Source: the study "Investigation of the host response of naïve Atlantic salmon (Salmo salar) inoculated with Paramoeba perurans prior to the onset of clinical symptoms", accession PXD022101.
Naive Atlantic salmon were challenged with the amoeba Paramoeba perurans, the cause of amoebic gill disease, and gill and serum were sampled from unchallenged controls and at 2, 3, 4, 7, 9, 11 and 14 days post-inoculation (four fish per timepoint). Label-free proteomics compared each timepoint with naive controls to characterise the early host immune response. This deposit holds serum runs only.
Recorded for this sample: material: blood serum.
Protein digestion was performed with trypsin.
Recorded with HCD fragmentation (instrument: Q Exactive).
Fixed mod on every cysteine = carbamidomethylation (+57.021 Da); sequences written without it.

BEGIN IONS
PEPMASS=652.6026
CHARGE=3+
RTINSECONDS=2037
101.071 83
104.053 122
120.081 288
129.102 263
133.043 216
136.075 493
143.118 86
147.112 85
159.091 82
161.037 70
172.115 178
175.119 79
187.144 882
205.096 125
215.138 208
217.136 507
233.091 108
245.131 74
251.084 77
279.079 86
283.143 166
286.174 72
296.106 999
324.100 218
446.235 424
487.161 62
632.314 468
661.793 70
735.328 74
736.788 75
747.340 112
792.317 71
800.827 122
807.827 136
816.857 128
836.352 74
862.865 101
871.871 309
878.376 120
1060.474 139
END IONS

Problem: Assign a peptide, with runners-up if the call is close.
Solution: CYYFSNDKMDWPSSR 0.99

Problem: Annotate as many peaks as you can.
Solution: 296.106 (a2) | 136.075 (Imm-Y) | 632.314 (y5) | 446.235 (y4) | 120.081 (Imm-F) | 324.100 (b2) | 133.043 (a1) | 816.857 (y13²⁺) | 104.053 (Imm-M) | 878.376 (y7) | 747.340 (y6) | 159.091 (Imm-W) | 175.119 (y1) | 735.328 (y12²⁺) | 661.793 (y11²⁺) | 487.161 (b3)